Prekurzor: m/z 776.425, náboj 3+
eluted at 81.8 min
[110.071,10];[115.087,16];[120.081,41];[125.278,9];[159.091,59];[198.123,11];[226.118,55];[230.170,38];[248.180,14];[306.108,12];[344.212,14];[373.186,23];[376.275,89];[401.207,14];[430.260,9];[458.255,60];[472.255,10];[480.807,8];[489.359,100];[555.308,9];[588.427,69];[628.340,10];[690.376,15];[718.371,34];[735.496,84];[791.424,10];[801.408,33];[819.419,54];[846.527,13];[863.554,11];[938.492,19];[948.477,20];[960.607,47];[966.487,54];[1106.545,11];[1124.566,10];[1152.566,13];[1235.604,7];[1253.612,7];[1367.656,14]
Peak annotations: 376.275: y(1)+, 489.359: y(2)+, 588.427: y(3)+, 735.496: y(4)+, 863.554: y(5)+, 960.607: y(6)+, 480.807: y(6)++, 344.212: b(1)+, 458.255: b(2)+, 555.308: b(3)+, 718.371: b(4)+, 819.419: b(5)+, 966.487: b(6)+, 1152.566: b(7)+, 1253.612: b(8)+, 1367.656: b(9)+, 846.527: y(5)-NH3+, 801.408: b(5)-H2O+, 948.477: b(6)-H2O+, 1235.604: b(8)-H2O+, 430.260: a(2)+, 690.376: a(4)+, 791.424: a(5)+, 938.492: a(6)+, 1124.566: a(7)+, 198.123: internal PQ-CO, 226.118: internal PQ, 373.186: internal PQF, 472.255: internal PQFV, 120.081: F immonium, 159.091: W immonium, 230.170: whole tag
Ranking:
* [+229.1629]-NNPYTFWTNPQFVIK[+229.1629] [near certain, 99%]
Elemental formula: C106[13C]8H165N23[15N]2O27
Calculated monoisotopic mass: 2326.2516 Da
Explained intensity: 92%
Bonds covered: 14 of 14
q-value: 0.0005
Organism: Gadus morhua
Measured neutral mass: 2326.253 Da
Residues the ladder does not order: none

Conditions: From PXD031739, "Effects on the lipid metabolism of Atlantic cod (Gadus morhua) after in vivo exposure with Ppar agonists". The analysed material came from Gadus morhua. Conditions of this sample: material: liver. Digestion protease: trypsin. Data were collected with HCD fragmentation on Q Exactive.